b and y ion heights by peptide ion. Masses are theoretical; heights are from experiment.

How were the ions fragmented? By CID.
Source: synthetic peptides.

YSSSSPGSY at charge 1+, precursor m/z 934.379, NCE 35
- 269.1132[2.0] = y2
- 423.1874[100.0] = y4
- 510.2195[13.0] = y5
- 512.1987[2.0] = b5
- 597.2515[2.0] = y6
- 666.2729[4.0] = b7
- 684.2835[6.0] = y7
- 753.3050[11.0] = b8
- 771.3156[2.0] = y8

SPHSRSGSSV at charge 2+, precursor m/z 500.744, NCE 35
- 409.1830[100.0] = b4
- 442.2045[2.0] = b9²⁺
- 457.2279[1.0] = y9²⁺
- 679.3369[3.0] = y7
- 816.3959[2.0] = y8

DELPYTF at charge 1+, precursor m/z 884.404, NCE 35
- 267.1339[2.0] = y2
- 455.2137[2.0] = b4
- 527.2500[100.0] = y4
- 618.2770[7.0] = b5
- 640.3341[12.0] = y5
- 719.3246[50.0] = b6